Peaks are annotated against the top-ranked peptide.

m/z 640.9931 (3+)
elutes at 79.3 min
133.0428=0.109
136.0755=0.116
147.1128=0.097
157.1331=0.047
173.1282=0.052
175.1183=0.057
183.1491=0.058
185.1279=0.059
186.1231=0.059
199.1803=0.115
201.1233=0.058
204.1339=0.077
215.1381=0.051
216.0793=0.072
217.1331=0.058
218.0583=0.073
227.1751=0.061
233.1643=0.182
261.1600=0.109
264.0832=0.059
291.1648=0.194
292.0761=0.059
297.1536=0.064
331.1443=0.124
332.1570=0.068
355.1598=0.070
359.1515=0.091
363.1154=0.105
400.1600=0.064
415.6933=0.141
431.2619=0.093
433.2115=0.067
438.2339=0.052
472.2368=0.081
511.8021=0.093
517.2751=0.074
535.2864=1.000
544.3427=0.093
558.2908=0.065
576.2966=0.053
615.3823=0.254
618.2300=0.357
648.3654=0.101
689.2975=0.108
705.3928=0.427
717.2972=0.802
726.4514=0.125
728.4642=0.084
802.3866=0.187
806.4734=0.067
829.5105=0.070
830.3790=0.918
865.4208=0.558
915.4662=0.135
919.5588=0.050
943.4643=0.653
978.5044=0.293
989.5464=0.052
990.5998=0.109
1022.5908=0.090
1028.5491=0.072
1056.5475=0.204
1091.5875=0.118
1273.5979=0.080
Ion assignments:
535.2864  y(5)
830.3790  b(7)
717.2972  b(6)
943.4643  b(8)
865.4208  y(8)
705.3928  y(7)
618.2300  b(5)
978.5044  y(9)
1056.5475  b(9)
291.1648  y(3)
802.3866  a(7)
415.6933  b(7)²⁺
915.4662  a(8)
331.1443  internal-LC(cam)G
1091.5875  y(10)
199.1803  internal-IL-CO
133.0428  immonium C(cam)
689.2975  a(6)
648.3654  y(6)
147.1128  y(1)
359.1515  b(6)²⁺
472.2368  b(8)²⁺
1273.5979  b(11)
204.1339  y(2)
517.2751  y(5)-H2O
218.0583  internal-C(cam)G
1028.5491  a(9)
332.1570  internal-PFS
433.2115  y(8)²⁺
227.1751  internal-IL
186.1231  y(2)-H2O
438.2339  y(4)
Likeliest peptide: RGDC(cam)EVILLC(cam)GLPFSGK
Posterior probability: 99%
Bond coverage: 12 of 16
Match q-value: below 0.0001
Protein: Uncharacterized protein (A0A7M7LJU2)

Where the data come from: The sample material stems from Nasonia vitripennis. Digestion enzyme: trypsin. Analysis was carried out on Q Exactive HF.